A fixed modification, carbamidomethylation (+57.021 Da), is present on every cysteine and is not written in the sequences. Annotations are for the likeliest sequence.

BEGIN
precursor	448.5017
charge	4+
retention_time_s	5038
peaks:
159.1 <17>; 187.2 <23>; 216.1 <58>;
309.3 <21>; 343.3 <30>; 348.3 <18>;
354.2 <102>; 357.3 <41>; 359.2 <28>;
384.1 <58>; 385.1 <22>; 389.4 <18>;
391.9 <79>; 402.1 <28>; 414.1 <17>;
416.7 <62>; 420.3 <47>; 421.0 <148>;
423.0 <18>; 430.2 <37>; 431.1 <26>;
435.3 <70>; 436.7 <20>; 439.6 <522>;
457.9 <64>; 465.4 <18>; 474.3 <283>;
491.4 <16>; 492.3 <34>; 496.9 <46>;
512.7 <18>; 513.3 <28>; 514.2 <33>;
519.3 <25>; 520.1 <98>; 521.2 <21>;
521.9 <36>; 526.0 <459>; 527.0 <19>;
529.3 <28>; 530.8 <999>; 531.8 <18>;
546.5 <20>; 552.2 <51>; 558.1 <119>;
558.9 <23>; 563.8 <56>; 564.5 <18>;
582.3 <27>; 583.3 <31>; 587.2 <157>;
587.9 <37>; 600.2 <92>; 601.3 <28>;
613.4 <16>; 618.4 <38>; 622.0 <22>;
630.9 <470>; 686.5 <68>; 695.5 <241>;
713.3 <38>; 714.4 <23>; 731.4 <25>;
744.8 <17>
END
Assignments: 216.1 [b2] | 354.2 [y8+++] | 402.1 [b4] | 421.0 [y10+++] | 474.3 [y7++] | 513.3 [b5-H2O] | 520.1 [y13-H2O+++] | 526.0 [y13+++] | 530.8 [y8++] | 558.1 [y14-H2O+++] | 587.2 [y9++] | 600.2 [b6-H2O] | 618.4 [b6] | 630.9 [y10++] | 695.5 [y11++] | 731.4 [b7]
Assignment: TNSVESLLDDK[Label:13C(6)15N(2)]FIR[Label:13C(6)15N(4)]K[Label:13C(6)15N(2)]
Estimated confidence: very strong
Chemical formula: C59[13C]18H129N13[15N]8O26; Monoisotopic mass: 1789.9784 Da; Mass error: -0.4 ppm; Share of listed intensity explained: 62%; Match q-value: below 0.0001; From protein: Probable glycine dehydrogenase (decarboxylating) subunit 2 (gcvPB, A6QH79); Location: 29-43; Species: Staphylococcus aureus; Observed mass: 1789.978 Da; Order not fixed by the main ion series: T1-N2, S3-V4, D9-K15

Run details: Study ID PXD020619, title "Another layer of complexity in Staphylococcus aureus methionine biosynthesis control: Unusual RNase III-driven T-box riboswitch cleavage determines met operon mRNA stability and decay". The material is from Staphylococcus aureus subsp. aureus str. Newman. The sample was digested using trypsin. The spectra were recorded with CID fragmentation. Expect fragment mass errors of up to 0.5 m/z.